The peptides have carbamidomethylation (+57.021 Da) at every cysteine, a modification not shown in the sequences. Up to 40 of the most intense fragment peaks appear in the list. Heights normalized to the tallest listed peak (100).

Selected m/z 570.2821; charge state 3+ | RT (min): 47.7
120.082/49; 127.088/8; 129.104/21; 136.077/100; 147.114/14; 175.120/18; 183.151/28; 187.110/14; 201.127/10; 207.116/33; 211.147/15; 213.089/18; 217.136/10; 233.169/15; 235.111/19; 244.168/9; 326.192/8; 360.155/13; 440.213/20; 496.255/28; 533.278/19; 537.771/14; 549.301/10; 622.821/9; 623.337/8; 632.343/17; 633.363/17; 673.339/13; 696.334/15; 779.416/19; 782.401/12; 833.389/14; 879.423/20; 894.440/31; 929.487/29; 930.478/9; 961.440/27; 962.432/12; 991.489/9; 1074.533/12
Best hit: YAETGLLGAHFVCDR [99%]
Modifications: only the fixed ones
Matched intensity: 42%
Species: Homo sapiens
Explained peaks: 175.120 [y1+]; 696.334 [y5+]; 833.389 [y6+]; 961.440 [y8+]; 1074.533 [y9+]; 537.771 [y9++]; 622.821 [y11++]; 673.339 [y12++]; 235.111 [b2+]; 207.116 [a2+]; 120.082 [Imm-F]; 136.077 [Imm-Y]

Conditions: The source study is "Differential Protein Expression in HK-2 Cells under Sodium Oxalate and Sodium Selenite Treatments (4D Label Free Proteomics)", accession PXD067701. Species sampled: Homo sapiens. Sample conditions: strain: HK-2; material: cells. Digestion: trypsin. Fragmentation was carried out by HCD, with Q Exactive as the instrument.